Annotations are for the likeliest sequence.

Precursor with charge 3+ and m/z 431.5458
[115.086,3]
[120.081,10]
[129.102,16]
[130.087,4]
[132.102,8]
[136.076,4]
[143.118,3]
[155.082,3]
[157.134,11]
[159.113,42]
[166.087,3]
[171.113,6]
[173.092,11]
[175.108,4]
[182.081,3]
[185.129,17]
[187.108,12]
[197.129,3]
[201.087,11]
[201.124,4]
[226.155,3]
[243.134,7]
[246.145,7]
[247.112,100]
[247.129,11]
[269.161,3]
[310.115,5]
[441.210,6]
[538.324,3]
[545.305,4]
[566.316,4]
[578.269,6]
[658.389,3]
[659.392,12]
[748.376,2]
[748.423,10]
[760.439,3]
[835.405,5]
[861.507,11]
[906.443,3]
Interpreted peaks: {"132.102": "y1 +L", "269.161": "y2 +H", "441.210": "y4 +GD", "578.269": "y5 +H", "748.376": "y7 +GI", "835.405": "y8 +S", "906.443": "y9 +A", "187.108": "b2 +SV", "159.113": "a2", "310.115": "internal HGD"}
Proposed peptides:
#1 SVAEASGIHGDHL [high]
Chemical formula: C54H85N17O20
Error: -0.1 ppm
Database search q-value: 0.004
Source protein: Mitochondrial Ribosomal Protein, Large (mrpl-39, Q4W5T0)
Specificity: one end was not made by the enzyme

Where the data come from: The sample was prepared from Caenorhabditis elegans. Sample conditions: strain: syp-4::ha(ie29); gfp::cosa-1(meIs8); genotype: HA-tagged SYP-4, GFP-tagged COSA-1; material: meiotic nuclei from germline; time: young adult (48 hours after L1); medium: peptone-enriched nematode growth medium with E. coli OP50; treatment: bait: anti-HA antibody (SYP-4::HA); extract: anti-HA immunoprecipitation, in-gel digestion. Proteins were proteolysed with chymotrypsin.